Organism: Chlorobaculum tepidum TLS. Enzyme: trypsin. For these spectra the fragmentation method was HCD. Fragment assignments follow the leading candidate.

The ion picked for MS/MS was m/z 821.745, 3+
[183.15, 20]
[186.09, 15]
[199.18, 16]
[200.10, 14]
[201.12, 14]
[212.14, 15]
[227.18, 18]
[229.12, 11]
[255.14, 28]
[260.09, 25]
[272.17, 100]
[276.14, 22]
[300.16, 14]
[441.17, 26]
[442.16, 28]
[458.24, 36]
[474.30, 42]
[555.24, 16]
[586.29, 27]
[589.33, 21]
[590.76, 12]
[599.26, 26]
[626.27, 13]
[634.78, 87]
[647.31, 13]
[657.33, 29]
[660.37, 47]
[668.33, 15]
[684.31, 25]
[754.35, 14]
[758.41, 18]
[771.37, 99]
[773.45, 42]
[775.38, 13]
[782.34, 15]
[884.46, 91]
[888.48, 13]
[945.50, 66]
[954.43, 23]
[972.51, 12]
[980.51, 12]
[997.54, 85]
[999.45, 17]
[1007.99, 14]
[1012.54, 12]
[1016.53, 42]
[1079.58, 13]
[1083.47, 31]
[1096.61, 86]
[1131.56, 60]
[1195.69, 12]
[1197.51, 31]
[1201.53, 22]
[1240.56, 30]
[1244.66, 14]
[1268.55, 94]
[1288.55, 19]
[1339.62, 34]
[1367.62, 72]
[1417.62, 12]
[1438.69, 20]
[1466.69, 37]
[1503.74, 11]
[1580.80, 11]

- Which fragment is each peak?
  272.17 (y2+ +PR), 458.24 (y4+ +GE), 586.29 (y5+ +Q), 657.33 (y6+ +A), 771.37 (y7+ +N), 884.46 (y8+ +L), 997.54 (y9+ +L), 1096.61 (y10+ +V), 1195.69 (y11+ +V), 260.09 (b3+ +DGS), 954.43 (b8+), 1083.47 (b9+ +E), 1197.51 (b10+ +N), 599.26 (b10++), 1268.55 (b11+ +A), 634.78 (b11++), 1367.62 (b12+ +V), 684.31 (b12++), 1466.69 (b13+ +V), 255.14 (y2-NH3+), 754.35 (y7-NH3+), 980.51 (y9-NH3+), 1079.58 (y10-NH3+), 626.27 (b11-NH3++), 1240.56 (a11+), 1339.62 (a12+), 1438.69 (a13+), 186.09 (NA internal), 199.18 (LL-CO internal), 200.10 (AQ internal), 227.18 (LL internal)

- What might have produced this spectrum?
  DGSYIRFDENAVVLLNAQGEPR
Certainty: confident, 99%

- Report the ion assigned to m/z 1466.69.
  For m/z 1466.69, the assignment is b13+: the first 13 residues (DGSYIRFDENAVV), charge 1+.